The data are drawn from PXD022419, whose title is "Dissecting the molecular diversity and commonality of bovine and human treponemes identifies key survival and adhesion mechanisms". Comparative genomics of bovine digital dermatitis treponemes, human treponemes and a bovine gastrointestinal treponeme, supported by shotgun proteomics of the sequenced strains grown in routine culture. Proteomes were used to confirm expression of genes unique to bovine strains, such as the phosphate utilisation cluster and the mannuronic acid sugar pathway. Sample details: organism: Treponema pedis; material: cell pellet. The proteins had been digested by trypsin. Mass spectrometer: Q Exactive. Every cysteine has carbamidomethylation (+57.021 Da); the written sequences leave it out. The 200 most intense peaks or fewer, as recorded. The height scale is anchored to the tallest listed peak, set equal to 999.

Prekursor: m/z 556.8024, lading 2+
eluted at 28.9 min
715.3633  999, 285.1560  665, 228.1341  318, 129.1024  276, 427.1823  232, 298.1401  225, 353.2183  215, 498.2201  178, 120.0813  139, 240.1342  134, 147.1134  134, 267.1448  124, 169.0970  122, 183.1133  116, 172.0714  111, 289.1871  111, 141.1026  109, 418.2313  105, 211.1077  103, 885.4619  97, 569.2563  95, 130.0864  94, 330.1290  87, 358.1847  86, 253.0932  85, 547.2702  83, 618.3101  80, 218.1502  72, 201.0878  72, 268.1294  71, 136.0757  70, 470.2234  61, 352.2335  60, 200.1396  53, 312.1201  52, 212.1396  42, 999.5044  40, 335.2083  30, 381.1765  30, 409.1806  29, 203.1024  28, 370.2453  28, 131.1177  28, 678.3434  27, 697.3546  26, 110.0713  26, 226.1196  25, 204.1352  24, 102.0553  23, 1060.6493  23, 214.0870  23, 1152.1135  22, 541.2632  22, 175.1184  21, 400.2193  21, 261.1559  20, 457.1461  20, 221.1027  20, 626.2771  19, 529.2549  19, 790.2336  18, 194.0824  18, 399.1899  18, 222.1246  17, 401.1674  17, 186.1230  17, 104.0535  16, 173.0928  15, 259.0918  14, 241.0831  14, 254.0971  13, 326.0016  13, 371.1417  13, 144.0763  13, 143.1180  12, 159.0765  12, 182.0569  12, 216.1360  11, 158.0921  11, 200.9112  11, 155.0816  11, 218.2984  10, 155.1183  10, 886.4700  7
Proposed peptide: LNGLPAEEAAK, firm, 99%
Molecular formula: C48H81N13O17
Monoisotopic mass: 1111.5873 Da
Precursor error: +2.6 ppm
Cleavages seen: 10 of 10
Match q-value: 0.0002
Protein match: Electron transfer flavoproteinalpha/beta-subunit (TPE_1252, S5ZMC3)
Residues: 245-255
Residues the ladder does not order: none
Interpreted peaks: immonium E 102.0553, y1-H2O+ 129.1024, y1-NH3+ 130.0864, int PA-CO 141.1026, int NG-CO 144.0763, y1+ 147.1134, int PA 169.0970, int NG 172.0714, int AE-CO 173.0928, a2+ 200.1396, int AE 201.0878, b2-NH3+ 211.1077, y2+ 218.1502, b2+ 228.1341, int EE-H2O 241.0831, int EE 259.0918, b3-H2O+ 267.1448, b3-NH3+ 268.1294, b3+ 285.1560, y3+ 289.1871, int PAE 298.1401, int AEE-H2O 312.1201, int AEE 330.1290, y7++ 358.1847, y4-H2O+ 400.2193, int AEEA 401.1674, y4+ 418.2313, int PAEE 427.1823, int PAEEA 498.2201, y5+ 547.2702, int PAEEAA 569.2563, y6+ 618.3101, b7-NH3+ 678.3434, y7-H2O+ 697.3546, y7+ 715.3633, y9+ 885.4619, y9+ M+1 886.4700, y10+ 999.5044